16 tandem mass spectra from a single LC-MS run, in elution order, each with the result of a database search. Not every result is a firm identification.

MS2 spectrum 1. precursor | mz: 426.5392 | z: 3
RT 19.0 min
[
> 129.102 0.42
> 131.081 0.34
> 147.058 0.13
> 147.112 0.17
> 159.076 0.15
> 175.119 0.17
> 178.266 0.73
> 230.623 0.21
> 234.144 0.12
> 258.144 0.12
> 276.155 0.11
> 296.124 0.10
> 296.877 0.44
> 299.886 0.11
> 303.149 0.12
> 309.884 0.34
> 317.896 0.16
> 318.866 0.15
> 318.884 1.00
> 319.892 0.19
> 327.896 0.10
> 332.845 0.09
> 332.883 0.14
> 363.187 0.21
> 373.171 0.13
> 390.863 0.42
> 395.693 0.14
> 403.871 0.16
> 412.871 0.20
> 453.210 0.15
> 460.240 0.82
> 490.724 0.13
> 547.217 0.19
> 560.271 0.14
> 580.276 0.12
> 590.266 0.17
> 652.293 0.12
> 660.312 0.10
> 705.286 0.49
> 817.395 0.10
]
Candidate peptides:
* SAC(+57.02)K(+14.02)EDIPSEK (likely, 75%)
* SAC(+57.02)KE(+14.02)DIPSEK (long shot, 10%)
* SAC(+57.02)KED(+14.02)IPSEK (long shot, 5%)
Same sequence; the site is what is uncertain.
Peak labels (best match): 147.112 = y1, 276.155 = y2, 363.187 = y3, 460.240 = y4, 230.623 = y4 2+, 817.395 = y7, 560.271 = y9 2+, 159.076 = b2, 705.286 = b6, 129.102 = y1-H2O, 258.144 = y2-H2O, 131.081 = a2, 547.217 = internal-C(+57.02)K(+14.02)ED

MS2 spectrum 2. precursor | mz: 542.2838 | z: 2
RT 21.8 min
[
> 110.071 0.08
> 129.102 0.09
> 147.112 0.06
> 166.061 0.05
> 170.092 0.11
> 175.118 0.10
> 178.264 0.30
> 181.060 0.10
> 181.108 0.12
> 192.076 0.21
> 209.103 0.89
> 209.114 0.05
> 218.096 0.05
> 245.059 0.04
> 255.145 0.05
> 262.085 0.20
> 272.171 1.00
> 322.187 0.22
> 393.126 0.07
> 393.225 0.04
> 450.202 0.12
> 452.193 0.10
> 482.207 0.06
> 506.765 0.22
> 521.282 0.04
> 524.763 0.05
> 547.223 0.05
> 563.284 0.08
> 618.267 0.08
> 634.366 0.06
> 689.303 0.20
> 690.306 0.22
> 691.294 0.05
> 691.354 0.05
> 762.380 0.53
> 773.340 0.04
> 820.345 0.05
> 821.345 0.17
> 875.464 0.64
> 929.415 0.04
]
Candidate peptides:
* AHIAQLC(+57.02)E(+14.02)K (very likely, 90%)
Modified residues: carbamidomethylation on C7 and methylation on E8; Calculated monoisotopic mass: 1082.5543 Da
Peak labels: 147.112 = y1, 450.202 = y3, 563.284 = y4, 762.380 = y6, 875.464 = y7, 506.765 = y8 2+, 209.103 = b2, 322.187 = b3, 393.225 = b4, 521.282 = b5, 634.366 = b6, 129.102 = y1-H2O, 181.108 = a2, 110.071 = imm(H)

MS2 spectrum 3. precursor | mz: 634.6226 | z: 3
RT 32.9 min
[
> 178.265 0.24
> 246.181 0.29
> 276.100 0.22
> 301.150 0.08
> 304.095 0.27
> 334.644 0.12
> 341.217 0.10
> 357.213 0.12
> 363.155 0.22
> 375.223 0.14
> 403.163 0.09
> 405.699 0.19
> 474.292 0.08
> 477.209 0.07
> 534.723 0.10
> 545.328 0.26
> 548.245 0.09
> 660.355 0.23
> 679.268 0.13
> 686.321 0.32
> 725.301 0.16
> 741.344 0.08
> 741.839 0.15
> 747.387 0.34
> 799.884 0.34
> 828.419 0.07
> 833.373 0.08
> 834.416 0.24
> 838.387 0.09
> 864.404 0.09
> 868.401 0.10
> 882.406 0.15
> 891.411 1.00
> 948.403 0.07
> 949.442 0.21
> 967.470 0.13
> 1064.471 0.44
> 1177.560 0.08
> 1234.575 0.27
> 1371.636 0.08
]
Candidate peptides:
* C(+71.04)EVQHGIDDSSDAVEVK (very likely, 90%)
Modified residues: propionamide on C1; Calculated monoisotopic mass: 1900.8473 Da
Peak labels: 246.181 = y2, 375.223 = y3, 474.292 = y4, 545.328 = y5, 660.355 = y6, 747.387 = y7, 834.416 = y8, 949.442 = y9, 1064.471 = y10, 1177.560 = y11, 1234.575 = y12, 1371.636 = y13, 686.321 = y13 2+, 799.884 = y15 2+, 864.404 = y16 2+, 304.095 = b2, 403.163 = b3, 334.644 = b5 2+, 725.301 = b6, 363.155 = b6 2+, 838.387 = b7, 477.209 = b8 2+, 534.723 = b9 2+, 679.268 = b12 2+, 357.213 = y3-H2O, 741.344 = y14-H2O 2+, 741.839 = y14-NH3 2+, 276.100 = a2

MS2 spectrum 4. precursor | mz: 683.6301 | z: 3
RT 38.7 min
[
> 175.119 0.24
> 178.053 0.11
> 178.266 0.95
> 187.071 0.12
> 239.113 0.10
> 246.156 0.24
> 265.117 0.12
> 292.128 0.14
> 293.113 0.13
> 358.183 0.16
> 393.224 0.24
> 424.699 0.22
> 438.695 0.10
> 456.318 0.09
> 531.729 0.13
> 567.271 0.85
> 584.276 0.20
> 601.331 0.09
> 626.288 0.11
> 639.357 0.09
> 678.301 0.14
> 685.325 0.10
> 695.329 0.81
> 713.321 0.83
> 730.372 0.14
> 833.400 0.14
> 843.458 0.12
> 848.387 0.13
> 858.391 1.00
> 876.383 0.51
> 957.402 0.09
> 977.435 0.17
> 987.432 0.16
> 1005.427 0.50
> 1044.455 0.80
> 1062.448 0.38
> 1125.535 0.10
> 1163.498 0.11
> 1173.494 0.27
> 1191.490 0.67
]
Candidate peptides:
* SGGRPEEYEGEYQC(+71.04)FAR (very likely, 90%)
Modified residues: propionamide on C14; Calculated monoisotopic mass: 2047.8694 Da
Peak labels: 175.119 = y1, 246.156 = y2, 393.224 = y3, 567.271 = y4, 695.329 = y5, 858.391 = y6, 987.432 = y7, 1044.455 = y8, 1173.494 = y9, 358.183 = b4, 584.276 = b6, 713.321 = b7, 876.383 = b8, 438.695 = b8 2+, 1005.427 = b9, 1062.448 = b10, 531.729 = b10 2+, 1191.490 = b11, 678.301 = y5-NH3, 685.325 = a7, 848.387 = a8, 977.435 = a9, 1163.498 = a11, 187.071 = internal-EG, 265.117 = internal-EY-CO, 292.128 = internal-YQ, 293.113 = internal-EY

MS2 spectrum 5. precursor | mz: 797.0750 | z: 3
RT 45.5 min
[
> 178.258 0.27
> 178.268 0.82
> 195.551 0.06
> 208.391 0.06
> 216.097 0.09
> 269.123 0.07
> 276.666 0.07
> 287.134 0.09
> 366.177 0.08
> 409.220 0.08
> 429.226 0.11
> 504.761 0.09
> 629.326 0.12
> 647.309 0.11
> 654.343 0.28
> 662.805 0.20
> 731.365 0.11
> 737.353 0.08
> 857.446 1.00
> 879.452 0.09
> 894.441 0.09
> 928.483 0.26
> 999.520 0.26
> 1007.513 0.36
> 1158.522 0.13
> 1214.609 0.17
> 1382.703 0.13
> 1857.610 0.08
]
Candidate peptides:
* LPSPTSAPQQPASQAAPLTQGQ(+0.98)GR (toss-up, 45%)
* LPSPTSAPQQPASQAAPLTQ(+0.98)GQGR (toss-up, 40%)
Same sequence; the site is what is uncertain.
Peak labels (best match): 647.309 = y6, 857.446 = y8, 429.226 = y8 2+, 928.483 = y9, 999.520 = y10, 1214.609 = y12, 1382.703 = y14, 654.343 = b7, 879.452 = b9, 1007.513 = b10, 216.097 = internal-SQ, 269.123 = internal-ASQ-H2O, 287.134 = internal-ASQ

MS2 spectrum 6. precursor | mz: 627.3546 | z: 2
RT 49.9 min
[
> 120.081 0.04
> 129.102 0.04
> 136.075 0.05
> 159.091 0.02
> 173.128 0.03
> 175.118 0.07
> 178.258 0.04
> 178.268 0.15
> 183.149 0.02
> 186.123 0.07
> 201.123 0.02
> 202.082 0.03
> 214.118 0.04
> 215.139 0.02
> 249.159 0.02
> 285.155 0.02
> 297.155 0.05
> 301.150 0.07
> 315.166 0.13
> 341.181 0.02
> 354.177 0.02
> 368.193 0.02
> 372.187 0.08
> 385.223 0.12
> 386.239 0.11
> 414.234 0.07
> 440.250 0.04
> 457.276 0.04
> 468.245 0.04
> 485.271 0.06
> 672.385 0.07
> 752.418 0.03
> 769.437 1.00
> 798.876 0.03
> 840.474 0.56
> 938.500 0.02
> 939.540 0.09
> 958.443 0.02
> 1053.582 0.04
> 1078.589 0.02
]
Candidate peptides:
* LSNVAPPC(+71.04)ILR (likely, 70%)
Peak labels: 175.118 = y1, 672.385 = y5, 769.437 = y6, 385.223 = y6 2+, 840.474 = y7, 939.540 = y8, 1053.582 = y9, 201.123 = b2, 315.166 = b3, 414.234 = b4, 485.271 = b5, 297.155 = b3-H2O, 468.245 = b5-NH3, 173.128 = a2, 386.239 = a4, 457.276 = a5, 186.123 = internal-NV-CO, 202.082 = internal-SN, 214.118 = internal-NV, 285.155 = internal-NVA, 301.150 = internal-SNV, 372.187 = internal-SNVA

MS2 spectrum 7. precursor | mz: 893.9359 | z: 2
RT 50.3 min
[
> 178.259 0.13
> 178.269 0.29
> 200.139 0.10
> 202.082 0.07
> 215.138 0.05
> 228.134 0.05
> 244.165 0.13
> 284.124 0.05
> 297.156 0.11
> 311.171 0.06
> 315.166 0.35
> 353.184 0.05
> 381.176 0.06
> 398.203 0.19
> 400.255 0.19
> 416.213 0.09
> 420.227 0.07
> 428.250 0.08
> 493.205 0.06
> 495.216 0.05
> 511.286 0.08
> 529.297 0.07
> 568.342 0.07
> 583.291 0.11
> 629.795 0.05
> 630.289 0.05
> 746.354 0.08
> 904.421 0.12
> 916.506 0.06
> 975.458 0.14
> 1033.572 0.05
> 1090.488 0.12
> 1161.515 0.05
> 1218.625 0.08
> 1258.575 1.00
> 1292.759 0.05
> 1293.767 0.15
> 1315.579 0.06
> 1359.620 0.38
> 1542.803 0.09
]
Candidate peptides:
* ISNITPADAGTYYC(+71.04)VK (likely, 75%)
Peak labels: 420.227 = y3, 583.291 = y4, 746.354 = y5, 904.421 = y7, 975.458 = y8, 1090.488 = y9, 1161.515 = y10, 1258.575 = y11, 629.795 = y11 2+, 1359.620 = y12, 315.166 = b3, 428.250 = b4, 529.297 = b5, 297.156 = b3-H2O, 511.286 = b5-H2O, 400.255 = a4, 200.139 = internal-NI-CO, 202.082 = internal-SN, 215.138 = internal-IT, 228.134 = internal-NI, 284.124 = internal-PAD, 416.213 = internal-SNIT

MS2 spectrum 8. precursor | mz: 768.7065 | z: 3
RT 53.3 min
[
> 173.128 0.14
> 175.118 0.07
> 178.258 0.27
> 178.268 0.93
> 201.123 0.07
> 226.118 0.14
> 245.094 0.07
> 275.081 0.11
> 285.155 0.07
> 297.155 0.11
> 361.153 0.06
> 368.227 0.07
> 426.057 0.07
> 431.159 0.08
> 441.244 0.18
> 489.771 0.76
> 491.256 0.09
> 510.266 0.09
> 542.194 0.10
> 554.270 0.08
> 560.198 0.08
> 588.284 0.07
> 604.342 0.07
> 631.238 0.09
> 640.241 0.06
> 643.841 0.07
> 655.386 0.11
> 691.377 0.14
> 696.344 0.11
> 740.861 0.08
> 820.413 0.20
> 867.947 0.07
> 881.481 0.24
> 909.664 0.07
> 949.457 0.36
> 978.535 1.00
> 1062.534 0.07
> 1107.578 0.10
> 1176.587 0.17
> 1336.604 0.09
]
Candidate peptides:
* AAAPQAWAGPM(+15.99)EEPPQ(+0.98)AQAPLR (very likely, 85%)
Modified residues: oxidation on M11 and deamidation on Q16; Calculated monoisotopic mass: 2303.1005 Da
Peak labels: 175.118 = y1, 655.386 = y6, 881.481 = y8, 441.244 = y8 2+, 978.535 = y9, 489.771 = y9 2+, 1107.578 = y10, 740.861 = y13 2+, 510.266 = b6, 696.344 = b7, 368.227 = y3-NH3, 226.118 = internal-PQ, 245.094 = internal-PM(+15.99), 297.155 = internal-APQ, 431.159 = internal-GPM(+15.99)E, 554.270 = internal-PQAWA

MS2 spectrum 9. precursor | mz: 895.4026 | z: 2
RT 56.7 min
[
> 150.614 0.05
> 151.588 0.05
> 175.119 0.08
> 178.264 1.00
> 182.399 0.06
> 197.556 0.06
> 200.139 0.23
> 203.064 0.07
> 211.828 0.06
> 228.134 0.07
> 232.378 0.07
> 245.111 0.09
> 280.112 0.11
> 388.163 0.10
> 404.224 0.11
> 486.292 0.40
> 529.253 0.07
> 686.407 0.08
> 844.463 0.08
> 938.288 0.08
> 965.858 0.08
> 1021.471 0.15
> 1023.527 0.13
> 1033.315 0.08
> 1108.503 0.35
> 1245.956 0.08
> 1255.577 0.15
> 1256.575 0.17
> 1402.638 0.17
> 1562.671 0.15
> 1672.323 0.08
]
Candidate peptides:
* NIC(+57.02)FFSTNC(+57.02)VE(+14.02)GTAR (very likely, 85%)
Modified residues: carbamidomethylation on C3, carbamidomethylation on C9 and methylation on E11; Calculated monoisotopic mass: 1788.7923 Da
Peak labels: 175.119 = y1, 404.224 = y4, 1021.471 = y9, 1108.503 = y10, 1255.577 = y11, 1402.638 = y12, 1562.671 = y13, 228.134 = b2, 388.163 = b3, 200.139 = a2, 1256.575 = y11 M+1

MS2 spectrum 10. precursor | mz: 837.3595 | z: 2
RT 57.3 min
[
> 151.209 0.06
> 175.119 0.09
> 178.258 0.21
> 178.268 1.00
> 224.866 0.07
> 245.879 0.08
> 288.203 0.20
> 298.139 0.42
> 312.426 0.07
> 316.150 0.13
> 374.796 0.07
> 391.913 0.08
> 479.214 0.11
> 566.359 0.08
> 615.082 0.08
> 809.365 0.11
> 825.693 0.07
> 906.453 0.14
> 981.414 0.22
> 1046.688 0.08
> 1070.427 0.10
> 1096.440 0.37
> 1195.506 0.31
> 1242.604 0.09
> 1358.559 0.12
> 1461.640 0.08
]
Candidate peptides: unidentified

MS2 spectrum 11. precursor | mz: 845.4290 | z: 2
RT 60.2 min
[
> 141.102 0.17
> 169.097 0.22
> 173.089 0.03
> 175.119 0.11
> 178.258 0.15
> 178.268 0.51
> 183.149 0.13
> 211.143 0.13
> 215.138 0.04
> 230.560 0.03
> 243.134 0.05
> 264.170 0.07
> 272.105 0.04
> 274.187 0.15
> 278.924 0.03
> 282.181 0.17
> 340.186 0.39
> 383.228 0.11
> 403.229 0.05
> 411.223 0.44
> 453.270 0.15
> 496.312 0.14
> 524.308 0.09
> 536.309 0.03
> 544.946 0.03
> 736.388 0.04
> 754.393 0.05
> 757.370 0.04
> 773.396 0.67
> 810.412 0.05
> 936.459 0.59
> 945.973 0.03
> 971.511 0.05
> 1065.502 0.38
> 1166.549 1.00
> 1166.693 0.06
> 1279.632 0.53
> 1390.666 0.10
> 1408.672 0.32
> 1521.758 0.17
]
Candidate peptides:
* APLEITEYPC(+71.04)VEVR (likely, 70%)
Peak labels: 175.119 = y1, 274.187 = y2, 403.229 = y3, 773.396 = y6, 936.459 = y7, 1065.502 = y8, 1166.549 = y9, 1279.632 = y10, 1408.672 = y11, 1521.758 = y12, 169.097 = b2, 282.181 = b3, 411.223 = b4, 524.308 = b5, 754.393 = b7, 1390.666 = y11-H2O, 264.170 = b3-H2O, 736.388 = b7-H2O, 141.102 = a2, 383.228 = a4, 496.312 = a5, 183.149 = internal-PL-CO, 211.143 = internal-PL, 215.138 = internal-IT, 243.134 = internal-LE, 272.105 = internal-PC(+71.04), 340.186 = internal-PLE, 453.270 = internal-PLEI

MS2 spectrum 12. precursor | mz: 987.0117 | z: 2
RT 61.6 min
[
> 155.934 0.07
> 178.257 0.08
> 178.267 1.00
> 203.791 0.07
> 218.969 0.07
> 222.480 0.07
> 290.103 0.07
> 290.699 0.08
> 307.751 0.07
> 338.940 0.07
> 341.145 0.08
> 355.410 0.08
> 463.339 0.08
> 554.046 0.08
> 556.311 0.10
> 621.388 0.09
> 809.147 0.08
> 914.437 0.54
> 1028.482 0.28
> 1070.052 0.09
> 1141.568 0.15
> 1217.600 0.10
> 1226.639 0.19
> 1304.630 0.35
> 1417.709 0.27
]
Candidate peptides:
* ITNQVIYLNPPIEE(+14.02)C(+57.02)R (long shot, 20%)
* ITNQVIYLNPPIE(+14.02)EC(+57.02)R (long shot, 20%)
Same sequence; the site is what is uncertain.
Peak labels (best match): 914.437 = y7, 1028.482 = y8, 1141.568 = y9, 1304.630 = y10, 1417.709 = y11, 556.311 = b5

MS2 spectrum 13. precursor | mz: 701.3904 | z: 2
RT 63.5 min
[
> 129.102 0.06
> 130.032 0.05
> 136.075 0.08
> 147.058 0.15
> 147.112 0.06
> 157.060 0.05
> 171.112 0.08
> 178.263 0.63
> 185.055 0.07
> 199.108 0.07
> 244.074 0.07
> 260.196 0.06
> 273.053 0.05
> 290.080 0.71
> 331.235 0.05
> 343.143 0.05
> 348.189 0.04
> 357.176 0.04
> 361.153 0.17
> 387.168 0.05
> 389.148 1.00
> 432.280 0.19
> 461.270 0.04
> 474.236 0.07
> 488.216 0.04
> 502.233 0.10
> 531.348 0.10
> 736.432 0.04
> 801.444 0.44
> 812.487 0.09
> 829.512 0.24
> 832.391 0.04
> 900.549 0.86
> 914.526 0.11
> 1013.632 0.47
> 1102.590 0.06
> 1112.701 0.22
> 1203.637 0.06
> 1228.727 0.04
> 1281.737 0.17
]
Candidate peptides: no confident match

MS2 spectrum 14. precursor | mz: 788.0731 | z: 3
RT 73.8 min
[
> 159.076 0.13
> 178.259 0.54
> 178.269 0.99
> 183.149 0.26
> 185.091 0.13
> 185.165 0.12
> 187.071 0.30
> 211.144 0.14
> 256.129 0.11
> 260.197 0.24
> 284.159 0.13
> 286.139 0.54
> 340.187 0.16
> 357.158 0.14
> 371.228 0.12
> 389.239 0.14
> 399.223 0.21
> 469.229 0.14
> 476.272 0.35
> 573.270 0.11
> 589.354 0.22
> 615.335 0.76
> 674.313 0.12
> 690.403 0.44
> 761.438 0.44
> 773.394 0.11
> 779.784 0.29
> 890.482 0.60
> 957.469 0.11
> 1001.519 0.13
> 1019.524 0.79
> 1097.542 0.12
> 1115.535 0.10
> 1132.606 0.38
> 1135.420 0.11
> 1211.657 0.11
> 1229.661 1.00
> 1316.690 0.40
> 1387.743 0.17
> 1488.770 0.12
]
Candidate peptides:
* GEVLC(+71.04)TVTTASPLEEATLSELK (very likely, 90%)
Modified residues: propionamide on C5; Calculated monoisotopic mass: 2361.1985 Da
Peak labels: 260.197 = y2, 389.239 = y3, 476.272 = y4, 589.354 = y5, 690.403 = y6, 761.438 = y7, 890.482 = y8, 1019.524 = y9, 1132.606 = y10, 1229.661 = y11, 615.335 = y11 2+, 1316.690 = y12, 1488.770 = y14, 187.071 = b2, 286.139 = b3, 399.223 = b4, 573.270 = b5, 674.313 = b6, 371.228 = y3-H2O, 1001.519 = y9-H2O, 1211.657 = y11-H2O, 957.469 = b9-H2O, 1115.535 = b11-H2O, 159.076 = a2, 183.149 = internal-PL-CO, 185.091 = internal-SP, 211.144 = internal-PL, 256.129 = internal-ASP, 340.187 = internal-PLE, 469.229 = internal-PLEE

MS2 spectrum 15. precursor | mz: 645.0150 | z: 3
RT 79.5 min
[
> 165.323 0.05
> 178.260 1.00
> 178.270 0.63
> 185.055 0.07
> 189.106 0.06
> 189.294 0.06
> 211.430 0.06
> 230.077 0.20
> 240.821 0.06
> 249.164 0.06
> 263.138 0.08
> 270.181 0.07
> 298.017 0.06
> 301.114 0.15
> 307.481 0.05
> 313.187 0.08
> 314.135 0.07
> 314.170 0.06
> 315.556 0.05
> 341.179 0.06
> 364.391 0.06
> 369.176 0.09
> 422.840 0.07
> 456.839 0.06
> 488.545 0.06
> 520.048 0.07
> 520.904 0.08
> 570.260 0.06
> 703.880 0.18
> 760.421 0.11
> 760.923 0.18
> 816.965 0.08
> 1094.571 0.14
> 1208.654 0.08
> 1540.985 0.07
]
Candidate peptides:
* DNALLAQLIQ(+0.98)DKLDAYK (likely, 80%)
Peak labels: 1094.571 = y9, 703.880 = y12 2+, 760.421 = y13 2+, 816.965 = y14 2+, 230.077 = b2, 301.114 = b3, 760.923 = y13 2+ M+1

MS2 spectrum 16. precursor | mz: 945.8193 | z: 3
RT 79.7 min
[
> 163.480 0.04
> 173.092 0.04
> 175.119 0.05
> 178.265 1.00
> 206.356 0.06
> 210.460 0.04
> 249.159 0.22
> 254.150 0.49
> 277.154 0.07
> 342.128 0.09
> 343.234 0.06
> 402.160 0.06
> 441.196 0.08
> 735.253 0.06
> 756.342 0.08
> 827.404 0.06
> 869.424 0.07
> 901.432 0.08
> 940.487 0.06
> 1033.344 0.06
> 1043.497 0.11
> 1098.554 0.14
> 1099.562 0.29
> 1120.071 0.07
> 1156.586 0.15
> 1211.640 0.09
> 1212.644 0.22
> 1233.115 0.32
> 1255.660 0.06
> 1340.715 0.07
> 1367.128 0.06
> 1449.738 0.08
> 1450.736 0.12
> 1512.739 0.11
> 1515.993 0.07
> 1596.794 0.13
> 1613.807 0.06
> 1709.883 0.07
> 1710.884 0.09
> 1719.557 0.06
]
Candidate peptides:
* ATVVPEDVSEVIFGHVLAAGC(+71.04)GQNPVR (long shot, 35%)
Peak labels: 175.119 = y1, 901.432 = y8, 1043.497 = y10, 1156.586 = y11, 1255.660 = y12, 1449.738 = y14, 1596.794 = y15, 1709.883 = y16, 1120.071 = y21 2+, 173.092 = b2, 1233.115 = b24 2+, 254.150 = b3-H2O, 342.128 = internal-PED, 441.196 = internal-VPED, 1450.736 = y14 M+1, 1710.884 = y16 M+1

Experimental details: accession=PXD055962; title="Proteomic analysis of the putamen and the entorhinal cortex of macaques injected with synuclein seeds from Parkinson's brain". Baboons were injected in the striatum with small or large alpha-synuclein proteopathic seeds purified from Parkinson's disease brains to study prion-like spreading in primates. Proteomics of the putamen (local) and entorhinal cortex (distant) was performed to assess temporal and spatial responses to seed injection. The proteins had been digested by trypsin. Spectra were recorded on Orbitrap Fusion Lumos using HCD fragmentation.